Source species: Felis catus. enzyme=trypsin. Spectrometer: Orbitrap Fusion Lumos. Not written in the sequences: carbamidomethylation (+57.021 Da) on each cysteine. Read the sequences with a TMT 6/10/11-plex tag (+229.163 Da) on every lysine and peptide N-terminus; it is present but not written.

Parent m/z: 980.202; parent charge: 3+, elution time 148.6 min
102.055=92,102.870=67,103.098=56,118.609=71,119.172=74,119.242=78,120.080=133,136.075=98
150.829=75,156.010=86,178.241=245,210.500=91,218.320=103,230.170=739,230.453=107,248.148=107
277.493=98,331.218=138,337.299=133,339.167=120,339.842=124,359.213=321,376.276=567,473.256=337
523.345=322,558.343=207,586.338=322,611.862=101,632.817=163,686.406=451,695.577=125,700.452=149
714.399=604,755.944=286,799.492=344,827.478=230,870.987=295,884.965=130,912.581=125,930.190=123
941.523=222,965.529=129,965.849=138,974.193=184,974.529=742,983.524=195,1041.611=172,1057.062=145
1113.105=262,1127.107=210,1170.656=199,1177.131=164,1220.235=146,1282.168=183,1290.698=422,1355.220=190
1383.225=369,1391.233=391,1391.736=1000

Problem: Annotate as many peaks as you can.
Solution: 376.276: y1; 523.345: y2; 686.406: y3; 799.492: y4; 912.581: y5; 1041.611: y6; 1170.656: y7; 755.944: y10^2+; 870.987: y12^2+; 1113.105: y16^2+; 1177.131: y17^2+; 1290.698: y19^2+; 359.213: b1; 473.256: b2; 586.338: b3; 714.399: b4; 827.478: b5; 941.523: b6; 884.965: b13^2+; 1127.107: b17^2+; 1282.168: b19^2+; 331.218: a1; 558.343: a3; 974.193: prec-H2O^3+; 974.529: prec-NH3^3+; 102.055: imm(E); 120.080: imm(F); 136.075: imm(Y); 230.170: tag ion

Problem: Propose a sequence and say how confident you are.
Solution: ENLQLNQETEAIREELLYFK
Estimated probability: 99%